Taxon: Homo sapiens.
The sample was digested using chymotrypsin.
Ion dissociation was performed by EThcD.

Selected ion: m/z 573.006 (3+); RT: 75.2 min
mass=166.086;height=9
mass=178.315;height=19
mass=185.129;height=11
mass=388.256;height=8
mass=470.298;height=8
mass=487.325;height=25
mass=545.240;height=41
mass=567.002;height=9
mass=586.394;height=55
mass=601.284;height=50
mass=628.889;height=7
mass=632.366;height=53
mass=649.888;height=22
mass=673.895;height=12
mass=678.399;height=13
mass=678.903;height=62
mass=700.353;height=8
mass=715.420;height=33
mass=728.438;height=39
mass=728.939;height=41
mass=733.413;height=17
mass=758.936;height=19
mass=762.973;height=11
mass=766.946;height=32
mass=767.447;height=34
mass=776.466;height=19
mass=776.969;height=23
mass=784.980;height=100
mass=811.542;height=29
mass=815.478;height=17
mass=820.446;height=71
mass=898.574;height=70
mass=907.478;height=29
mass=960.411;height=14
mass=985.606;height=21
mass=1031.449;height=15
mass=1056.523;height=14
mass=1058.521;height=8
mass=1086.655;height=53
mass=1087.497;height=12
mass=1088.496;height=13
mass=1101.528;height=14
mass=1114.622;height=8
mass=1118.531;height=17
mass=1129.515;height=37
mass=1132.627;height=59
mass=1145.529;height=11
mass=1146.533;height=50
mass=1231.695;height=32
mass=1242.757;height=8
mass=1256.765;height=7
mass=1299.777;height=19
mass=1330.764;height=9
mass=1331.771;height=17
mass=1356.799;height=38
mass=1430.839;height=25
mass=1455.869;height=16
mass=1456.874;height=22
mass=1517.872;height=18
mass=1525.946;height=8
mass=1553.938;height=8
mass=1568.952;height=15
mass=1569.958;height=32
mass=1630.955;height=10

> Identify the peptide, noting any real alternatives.
AISVVVKPSSTRGGVLF
Probability: 0.99

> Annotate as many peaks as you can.
166.086	y1
673.895	y13^2
766.946	y15^2
632.366	z6
733.413	z7
820.446	z8
907.478	z9
1132.627	z11
1231.695	z12
1330.764	z13
715.420	z14^2
758.936	z15^2
815.478	z16^2
185.129	b2
470.298	b5
776.466	b16^2
388.256	c4
487.325	c5
586.394	c6
811.542	c8
898.574	c9
985.606	c10
1086.655	c11
1242.757	c12
1299.777	c13
1356.799	c14
678.903	c14^2
1455.869	c15
728.438	c15^2
1568.952	c16
784.980	c16^2
1331.771	z13+H
1430.839	z14+H
1517.872	z15+H
1630.955	z16+H
567.002	prec-H2O^3
728.939	c15^2 13C
767.447	y15^2 13C
776.969	b16^2 13C
1456.874	c15 13C

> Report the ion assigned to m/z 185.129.
Peak at m/z 185.129, assigned b2: the first 2 residues (AI), charge 1+.

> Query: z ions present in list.
z6, z7, z8, z9, z11, z12, z13, z14, z15 and z16.

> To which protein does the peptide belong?
Collagen alpha-1(XV) chain (COL15A1, P39059), residues 92 to 108.